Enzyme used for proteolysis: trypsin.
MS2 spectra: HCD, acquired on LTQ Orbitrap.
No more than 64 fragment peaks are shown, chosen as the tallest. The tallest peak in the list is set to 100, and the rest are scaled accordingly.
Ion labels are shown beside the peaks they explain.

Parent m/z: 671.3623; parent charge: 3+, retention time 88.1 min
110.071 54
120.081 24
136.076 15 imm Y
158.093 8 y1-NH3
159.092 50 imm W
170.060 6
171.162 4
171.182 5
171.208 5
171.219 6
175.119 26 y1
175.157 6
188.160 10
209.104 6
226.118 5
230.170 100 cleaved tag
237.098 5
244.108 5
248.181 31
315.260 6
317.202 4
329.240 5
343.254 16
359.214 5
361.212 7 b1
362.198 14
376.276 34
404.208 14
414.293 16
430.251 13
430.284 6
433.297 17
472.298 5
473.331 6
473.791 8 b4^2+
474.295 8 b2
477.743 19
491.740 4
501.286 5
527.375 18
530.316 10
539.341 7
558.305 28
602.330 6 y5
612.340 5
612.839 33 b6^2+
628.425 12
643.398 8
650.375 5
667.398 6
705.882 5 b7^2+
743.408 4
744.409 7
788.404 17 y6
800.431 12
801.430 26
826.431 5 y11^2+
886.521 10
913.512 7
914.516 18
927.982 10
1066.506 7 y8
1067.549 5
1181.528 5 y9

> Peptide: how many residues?
The peptide has 12 residues.

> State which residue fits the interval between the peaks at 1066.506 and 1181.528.
A residue mass of 115.027, that of aspartate (D), matches the observed gap of 115.022.

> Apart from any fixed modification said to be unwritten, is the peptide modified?
Yes. What should be reported: a TMT 6/10/11-plex tag on the N-terminus and a TMT 6/10/11-plex tag on K3.

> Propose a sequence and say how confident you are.
[TMT6plex]-MLK[TMT6plex]DYDWINAER - very high, 99%

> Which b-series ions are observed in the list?
b1, b2, b4, b6 and b7.